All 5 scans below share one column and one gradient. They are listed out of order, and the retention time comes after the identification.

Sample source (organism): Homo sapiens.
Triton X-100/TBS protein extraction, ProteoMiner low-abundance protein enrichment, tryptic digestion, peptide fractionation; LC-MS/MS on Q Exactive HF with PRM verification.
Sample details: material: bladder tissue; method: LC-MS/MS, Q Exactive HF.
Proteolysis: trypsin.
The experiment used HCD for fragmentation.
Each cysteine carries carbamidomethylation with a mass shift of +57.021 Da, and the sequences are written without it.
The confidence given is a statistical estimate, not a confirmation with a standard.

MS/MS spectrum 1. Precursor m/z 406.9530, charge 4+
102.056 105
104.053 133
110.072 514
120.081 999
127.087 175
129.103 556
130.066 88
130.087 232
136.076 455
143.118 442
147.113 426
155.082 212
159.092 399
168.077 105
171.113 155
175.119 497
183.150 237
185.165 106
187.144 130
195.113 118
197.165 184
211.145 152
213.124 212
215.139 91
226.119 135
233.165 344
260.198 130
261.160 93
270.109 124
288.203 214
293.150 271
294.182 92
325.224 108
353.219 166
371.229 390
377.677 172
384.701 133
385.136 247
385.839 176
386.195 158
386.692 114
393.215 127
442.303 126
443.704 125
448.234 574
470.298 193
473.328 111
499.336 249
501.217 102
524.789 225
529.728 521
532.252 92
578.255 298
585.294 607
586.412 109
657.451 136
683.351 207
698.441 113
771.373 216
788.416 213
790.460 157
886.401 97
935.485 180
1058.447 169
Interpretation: KIEVPGDDWHCLR [99%]
Peaks accounted for: imm(E) at 102.056, imm(H) at 110.072, imm(W) at 159.092, y1 at 175.119, int. PGD at 270.109, y2 at 288.203, y4²⁺ at 293.150, b3-H2O at 353.219, b3 at 371.229, y5-NH3²⁺ at 377.677, int. PGDD at 385.136, y9³⁺ at 385.839, a4 at 442.303, y6²⁺ at 443.704, y3 at 448.234, b4 at 470.298, y7²⁺ at 501.217, y8²⁺ at 529.728, y9²⁺ at 578.255, y4 at 585.294, y5 at 771.373, y6 at 886.401, y8 at 1058.447
Elution time: 52.1 minutes

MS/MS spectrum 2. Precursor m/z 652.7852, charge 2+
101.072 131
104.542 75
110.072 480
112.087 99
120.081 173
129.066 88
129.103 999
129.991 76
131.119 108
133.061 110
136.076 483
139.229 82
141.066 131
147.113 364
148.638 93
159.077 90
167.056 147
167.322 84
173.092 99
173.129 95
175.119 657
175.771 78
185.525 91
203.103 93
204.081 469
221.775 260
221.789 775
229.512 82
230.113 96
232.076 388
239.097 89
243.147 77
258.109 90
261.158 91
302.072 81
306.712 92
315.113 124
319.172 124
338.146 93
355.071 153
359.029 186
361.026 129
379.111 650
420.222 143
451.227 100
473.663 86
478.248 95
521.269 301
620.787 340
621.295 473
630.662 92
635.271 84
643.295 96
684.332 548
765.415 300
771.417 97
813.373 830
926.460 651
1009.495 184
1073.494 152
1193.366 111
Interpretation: CAM[Oxidation]LEYTTGSR [99%]
Peaks accounted for: imm(R-NH3) at 112.087, imm(Y) at 136.076, y1 at 175.119, a2 at 204.081, b2 at 232.076, b3-CH4SO at 315.113, y3 at 319.172, b3 at 379.111, y4 at 420.222, y5 at 521.269, precursor-CH4SO²⁺ at 620.787, y6 at 684.332, y7 at 813.373, y8 at 926.460, y9-CH4SO at 1009.495, y9 at 1073.494
Elution time: 32.4 minutes

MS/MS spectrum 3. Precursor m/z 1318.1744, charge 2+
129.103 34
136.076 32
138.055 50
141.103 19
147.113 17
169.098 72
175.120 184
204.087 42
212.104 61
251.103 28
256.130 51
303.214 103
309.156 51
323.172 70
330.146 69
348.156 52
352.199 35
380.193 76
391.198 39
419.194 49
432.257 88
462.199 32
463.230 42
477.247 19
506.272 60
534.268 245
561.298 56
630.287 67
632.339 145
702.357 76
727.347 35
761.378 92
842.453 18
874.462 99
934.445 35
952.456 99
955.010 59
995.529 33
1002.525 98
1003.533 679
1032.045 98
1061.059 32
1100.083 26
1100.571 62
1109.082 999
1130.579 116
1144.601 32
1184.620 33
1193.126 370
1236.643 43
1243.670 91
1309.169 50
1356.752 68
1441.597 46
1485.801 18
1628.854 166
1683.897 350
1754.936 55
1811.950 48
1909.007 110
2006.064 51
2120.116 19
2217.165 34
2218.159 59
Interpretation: YSPAPGGPPGAPTELLQQLEAEEKR [99%]
Peaks accounted for: imm(Y) at 136.076, int. PA-CO at 141.103, int. PA at 169.098, y1 at 175.120, int. PGG at 212.104, b2 at 251.103, int. SPA at 256.130, y2 at 303.214, int. PGGP at 309.156, int. PAPG at 323.172, b3-H2O at 330.146, b3 at 348.156, int. PAPGG at 380.193, a4 at 391.198, b4 at 419.194, y3 at 432.257, int. PGGPPG at 463.230, int. PAPGGP at 477.247, y4 at 561.298, b7 at 630.287, y5 at 632.339, b8 at 727.347, y6 at 761.378, y14²⁺ at 842.453, y7 at 874.462, b11-H2O at 934.445, b11 at 952.456, y17²⁺ at 955.010, y8 at 1002.525, y18²⁺ at 1003.533, y19²⁺ at 1032.045, y21-H2O²⁺ at 1100.083, y21-NH3²⁺ at 1100.571, y21²⁺ at 1109.082, y9 at 1130.579, y22²⁺ at 1144.601, y23-NH3²⁺ at 1184.620, y23²⁺ at 1193.126, y24²⁺ at 1236.643, y10 at 1243.670, precursor-H2O²⁺ at 1309.169, y11 at 1356.752, y12 at 1485.801, y14 at 1683.897, y15 at 1754.936, y16 at 1811.950, y17 at 1909.007, y18 at 2006.064, y20 at 2120.116, y21 at 2217.165, y21 isotope at 2218.159
Elution time: 84.7 minutes

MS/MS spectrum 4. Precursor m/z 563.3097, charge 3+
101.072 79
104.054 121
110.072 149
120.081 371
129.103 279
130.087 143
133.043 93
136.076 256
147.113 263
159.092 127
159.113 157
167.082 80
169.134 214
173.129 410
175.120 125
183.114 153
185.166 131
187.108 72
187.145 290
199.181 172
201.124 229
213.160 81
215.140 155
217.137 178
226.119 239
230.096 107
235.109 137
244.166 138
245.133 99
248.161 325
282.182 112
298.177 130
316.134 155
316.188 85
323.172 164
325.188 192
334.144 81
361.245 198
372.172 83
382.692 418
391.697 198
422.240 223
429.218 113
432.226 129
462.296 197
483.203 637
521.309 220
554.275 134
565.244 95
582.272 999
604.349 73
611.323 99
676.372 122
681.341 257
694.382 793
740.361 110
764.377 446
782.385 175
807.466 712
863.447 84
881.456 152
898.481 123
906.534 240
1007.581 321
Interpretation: CPPQVVTVLMTTLTK [99%]
Peaks accounted for: imm(Q) at 101.072, imm(M) at 104.054, y1-H2O at 129.103, y1-NH3 at 130.087, a1 at 133.043, y1 at 147.113, int. VT-CO at 173.129, int. VT-H2O at 183.114, int. VL-CO at 185.166, int. TL-CO at 187.145, int. VT at 201.124, int. VL at 213.160, int. TL at 215.140, int. LM-CO at 217.137, int. PQ at 226.119, a2 at 230.096, int. LM at 245.133, y2 at 248.161, int. TTL-H2O at 298.177, int. MTT-H2O at 316.134, int. TTL at 316.188, int. PPQ at 323.172, int. PQV at 325.188, int. MTT at 334.144, y3 at 361.245, int. PPQV at 422.240, y4 at 462.296, b4 at 483.203, int. PPQVV at 521.309, a5 at 554.275, b5-NH3 at 565.244, b5 at 582.272, y6-H2O at 676.372, b6 at 681.341, y6 at 694.382, b7-H2O at 764.377, b7 at 782.385, y7 at 807.466, b8-H2O at 863.447, b8 at 881.456, y8 at 906.534, y9 at 1007.581
Elution time: 103.0 minutes

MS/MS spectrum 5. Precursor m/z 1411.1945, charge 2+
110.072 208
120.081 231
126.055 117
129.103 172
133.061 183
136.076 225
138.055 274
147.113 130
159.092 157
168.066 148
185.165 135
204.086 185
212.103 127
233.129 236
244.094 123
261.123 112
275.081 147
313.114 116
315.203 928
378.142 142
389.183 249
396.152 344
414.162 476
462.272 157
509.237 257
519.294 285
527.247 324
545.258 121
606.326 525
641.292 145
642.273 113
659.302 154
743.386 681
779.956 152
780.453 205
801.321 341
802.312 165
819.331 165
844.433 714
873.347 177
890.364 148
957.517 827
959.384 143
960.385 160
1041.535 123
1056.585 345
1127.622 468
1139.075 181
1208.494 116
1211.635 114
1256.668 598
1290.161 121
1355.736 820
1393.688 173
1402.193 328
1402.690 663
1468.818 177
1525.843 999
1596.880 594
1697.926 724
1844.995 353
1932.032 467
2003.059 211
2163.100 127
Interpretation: ENSTLNCASFTAGIVEAVLTHSGFPAK [99%]
Peaks accounted for: imm(H) at 110.072, imm(F) at 120.081, y1-H2O at 129.103, y1 at 147.113, b2 at 244.094, int. NC at 275.081, b3-H2O at 313.114, y3 at 315.203, int. SGFP at 389.183, b4-H2O at 414.162, y4 at 462.272, y5 at 519.294, b5-H2O at 527.247, b5 at 545.258, y6 at 606.326, b6-H2O at 641.292, b6-NH3 at 642.273, b6 at 659.302, y7 at 743.386, b7-H2O at 801.321, b7-NH3 at 802.312, b7 at 819.331, y8 at 844.433, b8-NH3 at 873.347, b8 at 890.364, y9 at 957.517, b9-H2O at 959.384, b9-H2O isotope at 960.385, y10 at 1056.585, y11 at 1127.622, y22²⁺ at 1139.075, b11-NH3 at 1208.494, y12 at 1256.668, y13 at 1355.736, precursor-H2O²⁺ at 1402.193, precursor-NH3²⁺ at 1402.690, y14 at 1468.818, y15 at 1525.843, y16 at 1596.880, y17 at 1697.926, y18 at 1844.995, y19 at 1932.032, y20 at 2003.059, y21 at 2163.100
Elution time: 106.9 minutes